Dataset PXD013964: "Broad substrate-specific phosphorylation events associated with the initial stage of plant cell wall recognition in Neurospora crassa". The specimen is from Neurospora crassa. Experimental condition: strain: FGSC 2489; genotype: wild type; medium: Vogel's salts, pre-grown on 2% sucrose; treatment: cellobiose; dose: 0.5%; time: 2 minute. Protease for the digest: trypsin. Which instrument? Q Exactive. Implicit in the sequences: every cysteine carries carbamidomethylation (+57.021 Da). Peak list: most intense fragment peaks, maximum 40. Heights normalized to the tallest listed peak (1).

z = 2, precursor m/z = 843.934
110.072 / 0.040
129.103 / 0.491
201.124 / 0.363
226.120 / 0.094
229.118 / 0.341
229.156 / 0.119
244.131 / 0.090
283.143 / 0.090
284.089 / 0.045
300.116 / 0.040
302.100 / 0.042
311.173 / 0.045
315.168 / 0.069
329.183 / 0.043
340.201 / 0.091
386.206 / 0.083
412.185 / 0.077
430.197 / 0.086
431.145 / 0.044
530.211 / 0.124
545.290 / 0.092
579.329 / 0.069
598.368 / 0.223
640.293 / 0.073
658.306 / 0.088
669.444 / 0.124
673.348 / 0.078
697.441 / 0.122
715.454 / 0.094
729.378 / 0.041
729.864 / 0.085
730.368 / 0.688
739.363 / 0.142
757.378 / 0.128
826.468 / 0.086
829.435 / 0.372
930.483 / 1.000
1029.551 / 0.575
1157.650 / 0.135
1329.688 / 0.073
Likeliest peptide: VEEGDKVTVGQCRPL 0.99
Modified residues: only the fixed ones | Elemental formula: C70H119N21O25S | Calculated mass: 1685.8407 Da | Share of listed intensity explained: 74% | Protein: 40S ribosomal protein S11 (NCU03102, Q7SFZ2) | Taxon: Neurospora crassa | Neutral mass: 1685.853 Da | Peptide ends: one end was not made by the enzyme | Stretches of unproven order: V1-E2, G4-D5, C12-R13, P14-L15
Ion assignments:
- a2, 201.12
- b2, 229.12
- y2, 229.16
- internal DK, 244.13
- internal EGD-H2O, 284.09
- internal EGD, 302.10
- internal TVGQ, 386.21
- internal EGDK, 430.20
- internal EEGD, 431.15
- b5, 530.21
- y4, 545.29
- y10 2+, 579.33
- b6-H2O, 640.29
- b6, 658.31
- y5, 673.35
- a7, 729.38
- b13 2+, 729.86
- y6, 730.37
- b7-H2O, 739.36
- b7, 757.38
- y7, 829.44
- y8, 930.48
- y9, 1029.55
- y10, 1157.65
- y12, 1329.69